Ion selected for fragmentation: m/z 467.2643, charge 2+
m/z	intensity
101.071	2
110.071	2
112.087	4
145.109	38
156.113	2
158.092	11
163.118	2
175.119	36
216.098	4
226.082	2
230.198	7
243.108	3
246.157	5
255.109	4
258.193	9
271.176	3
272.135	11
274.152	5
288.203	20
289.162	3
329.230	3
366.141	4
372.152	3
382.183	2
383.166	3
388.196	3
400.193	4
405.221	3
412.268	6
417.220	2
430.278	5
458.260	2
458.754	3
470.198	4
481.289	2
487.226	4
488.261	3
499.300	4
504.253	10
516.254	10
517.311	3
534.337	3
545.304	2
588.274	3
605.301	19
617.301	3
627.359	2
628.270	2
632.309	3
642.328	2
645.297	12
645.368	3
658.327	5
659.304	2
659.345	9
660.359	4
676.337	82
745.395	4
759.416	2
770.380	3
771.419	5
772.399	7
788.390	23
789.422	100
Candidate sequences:
1. [iTRAQ4plex]-LATSQNR | tentative
2. [iTRAQ4plex]-LATQSNR | doubtful
Peak assignments for the leading candidate: 175.119 y1, 289.162 y2, 417.220 y3, 504.253 y4, 605.301 y5, 676.337 y6, 258.193 b1, 329.230 b2, 430.278 b3, 517.311 b4, 645.368 b5, 759.416 b6, 158.092 y1-NH3, 272.135 y2-NH3, 400.193 y3-NH3, 487.226 y4-NH3, 588.274 y5-NH3, 658.327 y6-H2O, 659.304 y6-NH3, 412.268 b3-H2O, 499.300 b4-H2O, 627.359 b5-H2O, 230.198 a1, 458.260 parent-H2O 2+, 458.754 parent-NH3 2+, 216.098 int SQ, 243.108 int QN, 101.071 Imm-Q, 112.087 Imm-R-NH3, 145.109 whole tag

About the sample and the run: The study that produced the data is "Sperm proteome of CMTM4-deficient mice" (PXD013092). Derived from Mus musculus. Cmtm4 knockout mice made by CRISPR-Cas9 show male infertility. Sperm proteins from pooled knockout and wild-type mice were compared by iTRAQ-labelled quantitative proteomics. Sample conditions: material: sperm; itraq mix: Cmtm4 knockout and wild type. Proteins were cut into peptides with trypsin. Instrument = Q Exactive.